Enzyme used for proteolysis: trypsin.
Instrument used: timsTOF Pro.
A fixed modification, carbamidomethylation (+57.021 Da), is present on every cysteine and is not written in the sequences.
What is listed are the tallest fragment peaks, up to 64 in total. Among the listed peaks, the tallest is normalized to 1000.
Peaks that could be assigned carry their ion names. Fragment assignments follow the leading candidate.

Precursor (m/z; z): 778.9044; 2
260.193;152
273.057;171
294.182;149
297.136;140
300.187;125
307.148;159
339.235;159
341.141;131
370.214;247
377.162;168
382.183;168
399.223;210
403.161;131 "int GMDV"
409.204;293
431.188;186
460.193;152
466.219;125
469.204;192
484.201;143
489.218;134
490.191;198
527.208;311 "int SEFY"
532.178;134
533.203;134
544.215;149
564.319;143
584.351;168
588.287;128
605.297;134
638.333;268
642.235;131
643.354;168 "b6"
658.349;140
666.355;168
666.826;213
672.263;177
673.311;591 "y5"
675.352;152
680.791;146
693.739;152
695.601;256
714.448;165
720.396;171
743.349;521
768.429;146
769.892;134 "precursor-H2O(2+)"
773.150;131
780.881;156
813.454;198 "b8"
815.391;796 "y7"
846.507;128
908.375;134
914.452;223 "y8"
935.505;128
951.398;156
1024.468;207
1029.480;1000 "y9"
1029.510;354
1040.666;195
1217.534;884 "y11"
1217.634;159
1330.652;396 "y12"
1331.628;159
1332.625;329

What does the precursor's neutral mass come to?
1555.794 Da, i.e. (m/z − 1.00728) × 2.

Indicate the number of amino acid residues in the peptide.
14 residues long.

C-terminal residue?
Lysine, written K.

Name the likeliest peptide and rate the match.
IIIGMDVAASEFYK
Assignment confidence: 99%
Other candidates: nothing close